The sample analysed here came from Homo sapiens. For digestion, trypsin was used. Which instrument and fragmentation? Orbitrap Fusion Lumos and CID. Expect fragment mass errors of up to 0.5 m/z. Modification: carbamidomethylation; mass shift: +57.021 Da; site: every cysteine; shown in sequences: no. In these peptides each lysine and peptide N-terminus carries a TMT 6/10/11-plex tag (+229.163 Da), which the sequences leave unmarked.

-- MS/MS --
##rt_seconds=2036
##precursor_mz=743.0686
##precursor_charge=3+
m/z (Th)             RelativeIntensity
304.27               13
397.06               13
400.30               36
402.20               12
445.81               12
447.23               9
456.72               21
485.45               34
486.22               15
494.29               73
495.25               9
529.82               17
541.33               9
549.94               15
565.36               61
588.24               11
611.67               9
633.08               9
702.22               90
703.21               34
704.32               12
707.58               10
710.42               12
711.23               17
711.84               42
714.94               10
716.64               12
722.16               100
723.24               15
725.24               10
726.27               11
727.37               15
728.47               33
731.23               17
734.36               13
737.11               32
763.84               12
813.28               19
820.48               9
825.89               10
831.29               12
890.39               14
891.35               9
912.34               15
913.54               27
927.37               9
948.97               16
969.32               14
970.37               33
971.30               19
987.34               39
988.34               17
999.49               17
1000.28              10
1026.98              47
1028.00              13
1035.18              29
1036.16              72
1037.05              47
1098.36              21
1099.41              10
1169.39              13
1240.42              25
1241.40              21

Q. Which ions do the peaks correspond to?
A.
304.27	y4^2
397.06	y6^2
890.39	y7
445.81	y7^2
987.34	y8
529.82	y9^2
565.36	y10^2
714.94	y13^2
820.48	y15^2
913.54	y16^2
402.20	b2
588.24	b3
702.22	b4
400.30	b5^2
912.34	b6
969.32	b7
1098.36	b8
1169.39	b9
1240.42	b10
1026.98	b17^2
611.67	b10-H2O^2
494.29	y3 or y8^2
948.97	y17^2 or b16^2
737.11	precursor-H2O^3
703.21	b4 iso1
891.35	y7 iso1
988.34	y8 iso1
1099.41	b8 iso1
1241.40	b10 iso1

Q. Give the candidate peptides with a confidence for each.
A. TAWNPLGEAAPPGELYRR
Assignment confidence: very high, 99%